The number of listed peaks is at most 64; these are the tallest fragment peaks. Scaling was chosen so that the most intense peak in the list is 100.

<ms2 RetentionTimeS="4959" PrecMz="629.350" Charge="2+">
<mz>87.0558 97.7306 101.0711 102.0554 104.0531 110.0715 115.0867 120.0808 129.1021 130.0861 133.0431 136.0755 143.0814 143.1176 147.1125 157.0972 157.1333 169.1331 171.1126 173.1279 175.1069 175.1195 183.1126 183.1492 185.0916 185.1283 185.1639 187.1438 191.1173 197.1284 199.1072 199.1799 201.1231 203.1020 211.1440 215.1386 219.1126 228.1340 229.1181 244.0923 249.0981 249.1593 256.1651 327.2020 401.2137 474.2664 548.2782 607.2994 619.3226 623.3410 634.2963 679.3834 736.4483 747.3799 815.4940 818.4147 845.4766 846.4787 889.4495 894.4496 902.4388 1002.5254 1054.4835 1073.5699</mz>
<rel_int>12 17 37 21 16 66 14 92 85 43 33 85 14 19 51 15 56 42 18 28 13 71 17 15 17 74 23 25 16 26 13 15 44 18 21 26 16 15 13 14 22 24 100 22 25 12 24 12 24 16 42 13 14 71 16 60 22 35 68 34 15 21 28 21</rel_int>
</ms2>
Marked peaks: y1 175.1195, y3 401.2137, y4 548.2782, y5 619.3226, y6 747.3799, y7 818.4147, y8 889.4495, y9 1002.5254, y10 1073.5699, b2 185.1283, b3 256.1651, a2 157.1333, AALA internal 327.2020, imm(Q) 101.0711, imm(E) 102.0554, imm(F) 120.0808
Candidate peptides:
  LAALAAQAFPER, 99%
Elemental formula: C57H92N16O16 | Bond coverage: 9 of 11 | From protein: Tripartite motif-containing protein 3 (Trim3, Q9R1R2) | Measured neutral mass: 1256.685 Da | Residues whose order the peaks leave open: L1-A2, P10-E11

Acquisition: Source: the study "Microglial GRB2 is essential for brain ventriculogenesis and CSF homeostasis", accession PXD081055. Sample: Mus musculus. Sample conditions: material: whole brain; genotype: wild type (Grb2 fl/fl control). Digestion of the proteins employed trypsin. Spectra from Q Exactive Plus, fragmentation method HCD.